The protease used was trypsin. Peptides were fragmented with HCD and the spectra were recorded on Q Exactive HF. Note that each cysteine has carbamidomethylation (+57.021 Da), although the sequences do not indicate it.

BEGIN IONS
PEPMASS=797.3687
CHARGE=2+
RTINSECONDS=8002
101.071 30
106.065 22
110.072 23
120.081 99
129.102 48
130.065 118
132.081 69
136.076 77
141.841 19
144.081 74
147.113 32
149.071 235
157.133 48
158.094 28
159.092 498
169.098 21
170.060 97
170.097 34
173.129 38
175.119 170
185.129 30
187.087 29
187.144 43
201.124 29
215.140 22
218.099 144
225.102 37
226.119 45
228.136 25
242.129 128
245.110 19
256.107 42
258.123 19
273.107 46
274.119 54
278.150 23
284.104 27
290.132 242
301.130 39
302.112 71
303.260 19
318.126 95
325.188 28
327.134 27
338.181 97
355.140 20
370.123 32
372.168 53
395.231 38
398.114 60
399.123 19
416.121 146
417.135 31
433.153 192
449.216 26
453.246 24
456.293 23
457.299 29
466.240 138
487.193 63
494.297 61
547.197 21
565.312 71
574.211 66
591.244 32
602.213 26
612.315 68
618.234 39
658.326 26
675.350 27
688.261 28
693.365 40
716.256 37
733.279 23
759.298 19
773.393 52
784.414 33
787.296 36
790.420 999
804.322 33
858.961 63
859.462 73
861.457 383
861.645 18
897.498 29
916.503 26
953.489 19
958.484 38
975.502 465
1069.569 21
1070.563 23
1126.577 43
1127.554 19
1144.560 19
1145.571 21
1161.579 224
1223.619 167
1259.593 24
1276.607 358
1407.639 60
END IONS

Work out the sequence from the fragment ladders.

A neutral mass of 1592.723 Da follows from the precursor at m/z 797.3687 with charge 2+.

y ladder, read from the C-terminal end, beginning with water plus a proton (19.018):
y1 175.119: +156.101 = R
y2 338.181: +163.062 = Y
y3 466.240: +128.059 = Q
y4 565.312: +99.072 = V
y5 693.365: +128.053 = Q
y6 790.420: +97.055 = P
y7 861.457: +71.037 = A
y8 975.502: +114.045 = N
y9 1161.579: +186.077 = W
y10 1276.607: +115.028 = D
y11 1407.639: +131.032 = M
Remaining mass between the last y ion and MH+: 186.09 = W

Stepping through the b ions from the N-terminus, beginning from a proton (1.007):
b2 318.126: +317.119 = a gap that may be M + W (this step gives no order)
b3 433.153: +115.027 = D
b5 733.279: +300.126 = a gap that may be H + Y, or N + W (this step gives no order)
b6 804.322: +71.043 = A

The peptide assignment is WMDWNAPQVQYR, for which the calculated mass is 1592.719 Da.

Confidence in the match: high
What each peak is: 175.119 [y1], 338.181 [y2], 466.240 [y3], 565.312 [y4], 693.365 [y5], 790.420 [y6], 861.457 [y7], 975.502 [y8], 1161.579 [y9], 1276.607 [y10], 1407.639 [y11], 318.126 [b2], 433.153 [b3], 733.279 [b5], 804.322 [b6], 158.094 [y1-NH3], 449.216 [y3-NH3], 773.393 [y6-NH3], 958.484 [y8-NH3], 1144.560 [y9-NH3], 1259.593 [y10-NH3], 716.256 [b5-NH3], 787.296 [b6-NH3], 290.132 [a2], 169.098 [int. AP], 226.119 [int. PQ], 228.136 [int. QV], 274.119 [int. DW-CO], 301.130 [int. WN], 302.112 [int. DW], 325.188 [int. PQV], 372.168 [int. WNA], 453.246 [int. PQVQ], 487.193 [int. DWNA], 547.197 [int. MDWN], 101.071 [imm(Q)], 136.076 [imm(Y)], 159.092 [imm(W)], 1145.571 [y9-NH3 isotope]